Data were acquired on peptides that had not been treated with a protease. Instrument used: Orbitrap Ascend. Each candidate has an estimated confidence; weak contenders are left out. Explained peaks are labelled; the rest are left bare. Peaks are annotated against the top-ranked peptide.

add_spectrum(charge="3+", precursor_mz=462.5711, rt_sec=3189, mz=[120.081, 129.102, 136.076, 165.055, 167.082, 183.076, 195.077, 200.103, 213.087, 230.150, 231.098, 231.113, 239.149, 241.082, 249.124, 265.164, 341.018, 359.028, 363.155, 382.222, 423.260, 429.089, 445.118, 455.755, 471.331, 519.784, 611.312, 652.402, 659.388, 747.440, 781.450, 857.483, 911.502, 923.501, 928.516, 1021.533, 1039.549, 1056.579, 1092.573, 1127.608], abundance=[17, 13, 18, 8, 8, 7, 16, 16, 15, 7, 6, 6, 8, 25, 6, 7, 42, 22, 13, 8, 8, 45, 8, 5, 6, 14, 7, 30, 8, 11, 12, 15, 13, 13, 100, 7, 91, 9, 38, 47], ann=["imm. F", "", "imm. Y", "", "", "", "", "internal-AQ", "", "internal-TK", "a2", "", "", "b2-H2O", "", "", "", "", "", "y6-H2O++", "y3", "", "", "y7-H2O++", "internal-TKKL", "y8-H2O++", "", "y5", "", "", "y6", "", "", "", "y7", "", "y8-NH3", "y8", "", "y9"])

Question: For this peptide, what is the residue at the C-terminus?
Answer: Tyrosine (Y).

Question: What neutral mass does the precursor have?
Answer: Applying (m/z − 1.00728) × 3 yields 1384.691 Da.

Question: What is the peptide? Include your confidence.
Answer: EEAQFETKKLY (99%)

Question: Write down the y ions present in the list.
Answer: y3, y5, y6, y7, y8 and y9.

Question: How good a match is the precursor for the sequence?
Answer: The calculated m/z is 462.5698, so the error is +2.9 ppm.